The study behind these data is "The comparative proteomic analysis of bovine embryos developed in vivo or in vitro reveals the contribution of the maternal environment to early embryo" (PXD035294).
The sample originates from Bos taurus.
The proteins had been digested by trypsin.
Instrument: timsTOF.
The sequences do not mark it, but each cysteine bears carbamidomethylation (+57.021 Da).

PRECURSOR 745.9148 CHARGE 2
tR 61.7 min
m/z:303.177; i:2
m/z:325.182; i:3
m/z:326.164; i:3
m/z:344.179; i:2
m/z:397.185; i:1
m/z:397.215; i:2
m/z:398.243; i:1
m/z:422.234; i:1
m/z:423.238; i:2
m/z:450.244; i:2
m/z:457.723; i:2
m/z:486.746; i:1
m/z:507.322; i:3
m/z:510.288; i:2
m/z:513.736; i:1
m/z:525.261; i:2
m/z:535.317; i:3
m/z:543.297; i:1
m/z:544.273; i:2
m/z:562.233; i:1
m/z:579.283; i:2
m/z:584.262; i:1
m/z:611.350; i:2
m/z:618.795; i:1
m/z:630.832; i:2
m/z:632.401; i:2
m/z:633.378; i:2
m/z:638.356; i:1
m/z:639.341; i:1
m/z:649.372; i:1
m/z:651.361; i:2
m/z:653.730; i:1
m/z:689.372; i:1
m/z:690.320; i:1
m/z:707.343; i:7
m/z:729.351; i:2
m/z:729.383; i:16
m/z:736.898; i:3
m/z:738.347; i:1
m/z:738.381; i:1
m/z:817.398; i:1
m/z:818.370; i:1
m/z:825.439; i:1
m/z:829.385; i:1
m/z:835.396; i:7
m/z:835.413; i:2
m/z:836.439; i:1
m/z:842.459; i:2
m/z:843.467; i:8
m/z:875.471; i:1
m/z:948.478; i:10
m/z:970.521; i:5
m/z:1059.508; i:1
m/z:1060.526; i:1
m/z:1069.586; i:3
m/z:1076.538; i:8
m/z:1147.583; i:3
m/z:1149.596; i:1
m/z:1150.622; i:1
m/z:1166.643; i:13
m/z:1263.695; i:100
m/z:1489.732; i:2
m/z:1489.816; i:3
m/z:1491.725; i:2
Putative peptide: LNPPVQLPASEGLR
Reliability: very strong, 99%
Formula: C66H111N19O20
Observed mass: 1489.815 Da
Order not shown by the fragments: P8-R14
Peaks accounted for: y7 729.38 | y8 842.46 | y9 970.52 | y10 1069.59 | y11 1166.64 | y12 1263.70 | y13++ 689.37 | b3 325.18 | b4 422.23 | y5-NH3 544.27 | y8-NH3 825.44 | y11-NH3 1149.60 | p-H2O++ 736.90 | internal PPVQL 535.32
Further peaks fit a co-eluting peptide: ETLAQLQQEFQR, charge 2, m/z 745.88; its peaks: y2 303.18 | b3 344.18 | y3 450.24 | y4 579.28 | y5 707.34 | y6 835.40 | y7 948.48 | y8 1076.54